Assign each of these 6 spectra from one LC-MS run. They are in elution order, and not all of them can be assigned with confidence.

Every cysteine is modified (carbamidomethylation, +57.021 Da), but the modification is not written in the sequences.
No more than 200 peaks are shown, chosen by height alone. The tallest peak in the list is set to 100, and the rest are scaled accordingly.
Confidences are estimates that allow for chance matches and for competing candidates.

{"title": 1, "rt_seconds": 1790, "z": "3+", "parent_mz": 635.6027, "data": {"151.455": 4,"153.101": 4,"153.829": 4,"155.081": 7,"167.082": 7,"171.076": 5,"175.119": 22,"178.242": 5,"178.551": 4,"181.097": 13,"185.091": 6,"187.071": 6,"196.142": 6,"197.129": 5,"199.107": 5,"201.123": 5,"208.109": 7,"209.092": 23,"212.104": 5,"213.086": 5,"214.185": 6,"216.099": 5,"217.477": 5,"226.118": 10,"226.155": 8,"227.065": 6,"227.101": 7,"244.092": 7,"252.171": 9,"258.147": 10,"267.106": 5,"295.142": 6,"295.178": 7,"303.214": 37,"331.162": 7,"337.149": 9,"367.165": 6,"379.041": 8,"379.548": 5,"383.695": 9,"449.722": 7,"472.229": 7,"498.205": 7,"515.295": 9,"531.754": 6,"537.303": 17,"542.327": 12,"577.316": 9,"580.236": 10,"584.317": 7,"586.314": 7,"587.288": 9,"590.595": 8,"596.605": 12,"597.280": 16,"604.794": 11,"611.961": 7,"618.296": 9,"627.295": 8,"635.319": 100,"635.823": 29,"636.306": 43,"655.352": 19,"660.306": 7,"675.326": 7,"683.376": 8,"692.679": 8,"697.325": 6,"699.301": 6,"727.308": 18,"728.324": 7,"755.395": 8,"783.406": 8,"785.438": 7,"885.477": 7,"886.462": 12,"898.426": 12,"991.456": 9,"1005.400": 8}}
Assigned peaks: 175.12 is y1, 208.11 is b2-H2O, 209.09 is b2-NH3, 226.12 is b2, 258.15 is y4 2+, 303.21 is y2, 337.15 is b3-NH3, 449.72 is y8-H3PO4 2+, 515.30 is y4, 580.24 is y9 2+, 584.32 is y5-H3PO4, 604.79 is y10-H3PO4 2+, 655.35 is y6-H3PO4, 727.31 is b6-H2O, 783.41 is y7-H3PO4, 898.43 is y8-H3PO4, 1005.40 is b8-H2O
Candidate: QPQDEFYDQAS(ph)PDKR isolated at M+1
Confidence: unlikely, 35%
Precursor neutral mass: 1903.786 Da (M+1 peak)

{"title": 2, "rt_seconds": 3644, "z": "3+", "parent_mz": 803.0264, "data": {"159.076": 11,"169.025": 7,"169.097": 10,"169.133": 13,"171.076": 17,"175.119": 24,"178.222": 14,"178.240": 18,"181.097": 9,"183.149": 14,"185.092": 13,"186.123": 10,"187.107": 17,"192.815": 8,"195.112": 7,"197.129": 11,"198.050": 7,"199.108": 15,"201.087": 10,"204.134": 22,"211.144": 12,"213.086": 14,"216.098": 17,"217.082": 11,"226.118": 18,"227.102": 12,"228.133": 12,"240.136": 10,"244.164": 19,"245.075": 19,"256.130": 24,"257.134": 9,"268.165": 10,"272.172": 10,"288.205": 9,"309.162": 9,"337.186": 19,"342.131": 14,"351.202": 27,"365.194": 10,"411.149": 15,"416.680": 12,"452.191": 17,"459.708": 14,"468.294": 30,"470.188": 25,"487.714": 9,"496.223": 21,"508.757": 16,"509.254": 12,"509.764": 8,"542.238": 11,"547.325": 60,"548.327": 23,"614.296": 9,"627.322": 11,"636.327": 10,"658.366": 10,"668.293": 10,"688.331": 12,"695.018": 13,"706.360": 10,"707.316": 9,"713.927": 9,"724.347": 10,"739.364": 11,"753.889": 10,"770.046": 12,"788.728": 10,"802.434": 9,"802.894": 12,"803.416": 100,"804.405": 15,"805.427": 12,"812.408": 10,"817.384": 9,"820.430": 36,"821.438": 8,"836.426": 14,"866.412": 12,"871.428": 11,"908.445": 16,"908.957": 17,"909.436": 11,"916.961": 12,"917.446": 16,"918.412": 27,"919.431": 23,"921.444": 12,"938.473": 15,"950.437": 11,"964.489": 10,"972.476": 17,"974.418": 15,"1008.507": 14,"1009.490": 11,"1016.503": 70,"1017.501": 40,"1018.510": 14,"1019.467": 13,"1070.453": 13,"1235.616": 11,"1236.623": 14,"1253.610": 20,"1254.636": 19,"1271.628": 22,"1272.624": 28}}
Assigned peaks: 186.12 is y2-H2O, 187.11 is y2-NH3, 204.13 is y2, 217.08 is a2, 245.08 is b2, 256.13 is internal PGT, 257.13 is internal PGT 13C, 268.17 is internal PLG, 342.13 is internal PDE, 351.20 is y3, 411.15 is b4-H2O, 470.19 is internal PDEQ, 508.76 is y9 2+, 542.24 is b5, 547.33 is y5, 548.33 is y5 13C, 627.32 is y12-H2O 2+, 636.33 is y12 2+, 658.37 is y6-NH3, 668.29 is b7-H3PO4, 1016.50 is y9, 1017.50 is y9 13C, 1018.51 is y9 13C2, 1253.61 is y12-H2O, 1271.63 is y12, 1272.62 is y12 13C
Candidate: EDSPLGS(ph)PGSQPGTPDEQPVFGK isolated at M+1
Confidence: possible, 50%
Next best: EDS(ph)PLGSPGSQPGTPDEQPVFGK isolated at M+1 [unlikely, 25%]; EDSPLGSPGS(ph)QPGTPDEQPVFGK isolated at M+1 [unlikely, 10%]
Too few site-determining ions to place the modification firmly.
Protein: Ermin (Ermn, Q5EBJ4)
Organism: Mus musculus
Precursor neutral mass: 2406.057 Da (M+1 peak)

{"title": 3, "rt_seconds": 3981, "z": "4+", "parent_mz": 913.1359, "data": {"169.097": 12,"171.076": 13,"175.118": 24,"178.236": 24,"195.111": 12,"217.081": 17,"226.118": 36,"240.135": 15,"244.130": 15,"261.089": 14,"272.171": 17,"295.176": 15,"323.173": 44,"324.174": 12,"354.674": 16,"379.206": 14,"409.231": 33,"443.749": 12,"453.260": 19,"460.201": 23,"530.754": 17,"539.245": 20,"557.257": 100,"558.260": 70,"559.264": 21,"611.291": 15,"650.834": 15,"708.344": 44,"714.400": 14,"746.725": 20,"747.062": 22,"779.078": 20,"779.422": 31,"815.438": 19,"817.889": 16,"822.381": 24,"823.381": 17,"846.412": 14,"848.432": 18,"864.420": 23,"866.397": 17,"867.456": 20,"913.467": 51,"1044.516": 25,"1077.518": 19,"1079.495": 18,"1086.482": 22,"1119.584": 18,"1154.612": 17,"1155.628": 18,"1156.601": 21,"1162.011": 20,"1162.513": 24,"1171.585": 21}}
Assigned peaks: 175.12 is y1, 217.08 is a2, 272.17 is y2, 354.67 is y6 2+, 409.23 is y3, 611.29 is y5, 708.34 is y6, 822.38 is y7, 823.38 is y7 13C
Candidate: EDT(ph)GCNLQHISDRENIDDLNMEFNPSDHPR isolated at M+1
Confidence: unlikely, 30%
Next best: EDTGCNLQHIS(ph)DRENIDDLNMEFNPSDHPR isolated at M+1 [unlikely, 25%]
Too few site-determining ions to place the modification firmly.
Precursor neutral mass: 3648.514 Da (M+1 peak)

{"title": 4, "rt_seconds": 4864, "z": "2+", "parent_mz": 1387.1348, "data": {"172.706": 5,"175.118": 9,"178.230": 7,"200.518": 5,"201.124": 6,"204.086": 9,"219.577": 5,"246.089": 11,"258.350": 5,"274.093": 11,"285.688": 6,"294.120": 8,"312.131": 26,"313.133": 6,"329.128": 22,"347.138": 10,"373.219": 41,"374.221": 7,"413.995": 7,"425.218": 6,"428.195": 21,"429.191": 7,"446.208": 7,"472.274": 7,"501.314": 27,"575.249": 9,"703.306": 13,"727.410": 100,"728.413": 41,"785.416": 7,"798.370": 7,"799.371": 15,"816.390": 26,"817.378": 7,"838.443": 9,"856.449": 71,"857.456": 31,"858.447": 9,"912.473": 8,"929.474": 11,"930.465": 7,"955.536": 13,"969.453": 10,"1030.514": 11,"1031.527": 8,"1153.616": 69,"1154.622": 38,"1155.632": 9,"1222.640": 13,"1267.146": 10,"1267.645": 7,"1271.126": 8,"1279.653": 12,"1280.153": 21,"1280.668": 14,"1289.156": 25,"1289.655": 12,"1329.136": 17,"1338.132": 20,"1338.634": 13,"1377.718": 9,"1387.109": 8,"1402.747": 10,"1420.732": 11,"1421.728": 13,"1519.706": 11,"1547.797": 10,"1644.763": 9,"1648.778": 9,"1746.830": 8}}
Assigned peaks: 175.12 is y1, 201.12 is internal TV, 246.09 is b2, 329.13 is b3-H2O, 347.14 is b3, 373.22 is y3, 374.22 is y3 13C, 428.20 is b4-H2O, 446.21 is b4, 501.31 is y4, 575.25 is b5, 703.31 is b6, 727.41 is y6, 728.41 is y6 13C, 798.37 is b7-H2O, 799.37 is b7-NH3, 816.39 is b7, 838.44 is y7-H2O, 856.45 is y7, 857.46 is y7 13C, 929.47 is b8, 1030.51 is b9, 1153.62 is y10, 1154.62 is y10 13C, 1155.63 is y10 13C2, 1222.64 is y11-H3PO4, 1420.73 is y13-H3PO4, 1421.73 is y13-H3PO4 13C, 1644.76 is y15-H3PO4
Candidate: NMTVEQLLTGS(ph)PTS(ph)PTVEPEKPTR isolated at M+1
Confidence: probable, 90%
Modifications: phosphorylation on S11 and phosphorylation on S14
Bonds covered: 14 of 23
Protein: (E3-independent) E2 ubiquitin-conjugating enzyme UBE2O (Ube2o, Q6ZPJ3)
Organism: Mus musculus
Precursor neutral mass: 2772.255 Da (M+1 peak)

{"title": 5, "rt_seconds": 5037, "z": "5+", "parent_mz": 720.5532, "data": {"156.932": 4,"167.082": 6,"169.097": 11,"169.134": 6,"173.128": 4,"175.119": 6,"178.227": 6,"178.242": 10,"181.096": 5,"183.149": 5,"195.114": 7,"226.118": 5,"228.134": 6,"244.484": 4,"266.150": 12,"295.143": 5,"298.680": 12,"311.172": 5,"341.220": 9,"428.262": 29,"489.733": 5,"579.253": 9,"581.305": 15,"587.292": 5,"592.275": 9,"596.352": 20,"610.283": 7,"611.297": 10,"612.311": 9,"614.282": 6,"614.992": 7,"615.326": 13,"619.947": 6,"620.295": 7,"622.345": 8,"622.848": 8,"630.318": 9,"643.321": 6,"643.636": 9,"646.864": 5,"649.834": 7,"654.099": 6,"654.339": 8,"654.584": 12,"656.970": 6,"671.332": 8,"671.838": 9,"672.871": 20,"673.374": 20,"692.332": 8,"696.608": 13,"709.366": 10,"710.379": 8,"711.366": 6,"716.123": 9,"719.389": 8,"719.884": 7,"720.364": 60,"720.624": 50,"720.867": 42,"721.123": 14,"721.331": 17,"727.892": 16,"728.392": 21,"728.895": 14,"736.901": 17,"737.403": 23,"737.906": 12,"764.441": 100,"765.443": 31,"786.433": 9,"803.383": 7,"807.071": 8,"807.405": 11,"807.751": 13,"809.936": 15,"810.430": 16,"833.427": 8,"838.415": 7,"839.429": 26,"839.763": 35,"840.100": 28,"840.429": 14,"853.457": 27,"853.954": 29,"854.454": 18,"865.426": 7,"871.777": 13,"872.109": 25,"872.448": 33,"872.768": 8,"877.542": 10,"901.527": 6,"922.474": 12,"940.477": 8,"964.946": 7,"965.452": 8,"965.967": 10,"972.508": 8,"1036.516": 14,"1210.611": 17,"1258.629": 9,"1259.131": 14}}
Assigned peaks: 175.12 is y1, 266.15 is internal PAP, 298.68 is y6 2+, 428.26 is y4, 596.35 is y6, 610.28 is b6-H3PO4, 622.35 is y13 2+, 622.85 is y13 2+ 13C, 672.87 is y14 2+, 673.37 is y14 2+ 13C, 711.37 is y21 3+, 727.89 is y15-H2O 2+, 728.39 is y15-NH3 2+, 728.90 is y15-NH3 2+ 13C, 736.90 is y15 2+, 737.40 is y15 2+ 13C, 737.91 is y15 2+ 13C2, 764.44 is y8, 765.44 is y8 13C, 786.43 is y16 2+, 964.95 is b17-H3PO4 2+, 965.45 is b17-H3PO4 2+ 13C
Candidate: SS(ph)PQLDPLRKS(ph)PTMEQAVQTASAHLPAPAPVGR isolated at M+1
Confidence: possible, 60%
Next best: S(ph)SPQLDPLRKS(ph)PTMEQAVQTASAHLPAPAPVGR isolated at M+1 [unlikely, 15%]; SS(ph)PQLDPLRKSPT(ph)MEQAVQTASAHLPAPAPVGR isolated at M+1 [unlikely, 10%]; SSPQLDPLRKS(ph)PT(ph)MEQAVQTASAHLPAPAPVGR isolated at M+1 [unlikely, 5%]
Too few site-determining ions to place the modification firmly.
Protein: Protein LSM14 homolog A (Lsm14a, Q8K2F8)
Organism: Mus musculus
Precursor neutral mass: 3597.730 Da (M+1 peak)

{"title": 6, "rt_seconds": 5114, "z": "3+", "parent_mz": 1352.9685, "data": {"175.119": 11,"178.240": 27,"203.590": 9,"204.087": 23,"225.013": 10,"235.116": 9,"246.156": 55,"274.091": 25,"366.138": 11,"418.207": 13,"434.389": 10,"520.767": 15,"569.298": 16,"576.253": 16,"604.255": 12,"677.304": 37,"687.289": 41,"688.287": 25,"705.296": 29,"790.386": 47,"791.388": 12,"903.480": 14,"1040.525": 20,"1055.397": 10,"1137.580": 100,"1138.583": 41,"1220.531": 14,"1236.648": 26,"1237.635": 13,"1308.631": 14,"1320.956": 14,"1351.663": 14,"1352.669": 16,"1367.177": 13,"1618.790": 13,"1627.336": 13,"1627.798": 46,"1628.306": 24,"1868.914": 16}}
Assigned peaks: 175.12 is y1, 246.16 is y2, 418.21 is y4, 520.77 is y9 2+, 569.30 is y10 2+, 677.30 is y6, 705.30 is b7-H2O, 790.39 is y7, 791.39 is y7 13C, 903.48 is y8, 1040.53 is y9, 1137.58 is y10, 1138.58 is y10 13C, 1236.65 is y11, 1308.63 is y25-H2O 2+
Candidate: EPSGNHTPPQLS(ph)PSLSQSTYTTGGSLDVPHIIMQGDAR isolated at M+1
Confidence: unlikely, 25%
Next best: EPSGNHT(ph)PPQLSPSLSQSTYTTGGSLDVPHIIMQGDAR isolated at M+1 [unlikely, 25%]; EPS(ph)GNHTPPQLSPSLSQSTYTTGGSLDVPHIIMQGDAR isolated at M+1 [unlikely, 5%]; EPSGNHTPPQLSPS(ph)LSQSTYTTGGSLDVPHIIMQGDAR isolated at M+1 [unlikely, 5%]
Too few site-determining ions to place the modification firmly.
Precursor neutral mass: 4055.884 Da (M+1 peak)

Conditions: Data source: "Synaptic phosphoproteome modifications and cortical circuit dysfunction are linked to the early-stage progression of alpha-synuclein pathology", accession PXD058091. organism=Mus musculus. The sample: strain: C57; material: sensorimotor cortex homogenate; treatment: alpha-synuclein preformed fibrils; time: 3 months post-injection; extract: phosphopeptide enrichment (PolyMAC). The protein sample was treated with trypsin for digestion. The spectra come from Orbitrap Fusion Lumos, and fragmentation was by HCD.